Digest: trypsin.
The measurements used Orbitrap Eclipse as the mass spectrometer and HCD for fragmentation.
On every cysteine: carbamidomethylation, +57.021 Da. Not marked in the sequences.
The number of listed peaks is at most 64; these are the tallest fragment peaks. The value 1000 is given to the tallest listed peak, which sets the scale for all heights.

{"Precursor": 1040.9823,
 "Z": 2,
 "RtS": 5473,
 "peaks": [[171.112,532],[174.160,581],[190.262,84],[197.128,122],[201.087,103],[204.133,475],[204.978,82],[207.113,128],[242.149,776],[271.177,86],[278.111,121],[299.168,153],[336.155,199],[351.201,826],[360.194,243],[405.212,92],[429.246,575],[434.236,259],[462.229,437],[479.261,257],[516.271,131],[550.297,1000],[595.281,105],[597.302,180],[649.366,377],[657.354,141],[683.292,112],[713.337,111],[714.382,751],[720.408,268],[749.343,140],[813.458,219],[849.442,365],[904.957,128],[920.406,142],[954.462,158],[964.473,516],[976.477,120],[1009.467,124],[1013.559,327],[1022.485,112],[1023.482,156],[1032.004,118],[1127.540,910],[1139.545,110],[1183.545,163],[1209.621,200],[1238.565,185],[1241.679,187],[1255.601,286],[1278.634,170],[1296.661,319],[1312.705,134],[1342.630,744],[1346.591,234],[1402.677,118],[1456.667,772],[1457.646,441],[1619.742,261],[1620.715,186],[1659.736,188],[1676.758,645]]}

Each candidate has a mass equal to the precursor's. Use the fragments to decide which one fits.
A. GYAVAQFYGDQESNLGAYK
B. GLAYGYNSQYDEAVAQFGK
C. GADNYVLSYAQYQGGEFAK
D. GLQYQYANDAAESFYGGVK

Selected: B, GLAYGYNSQYDEAVAQFGK. Matching the b and y ions to the spectrum gives 2 for A, 19 for B, 0 for C and 4 for D.

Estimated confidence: very high
Identified fragments: 171.112 b2 | 201.087 int(EA) | 204.133 y2 | 242.149 b3 | 278.111 int(YN) | 351.201 y3 | 405.212 b4 | 434.236 a5 | 462.229 b5 | 479.261 y4 | 550.297 y5 | 649.366 y6 | 720.408 y7 | 849.442 y8 | 920.406 y16^2 | 964.473 y9 | 1127.540 y10 | 1238.565 y11-17 | 1255.601 y11 | 1342.630 y12 | 1456.667 y13 | 1619.742 y14 | 1659.736 y15-17 | 1676.758 y15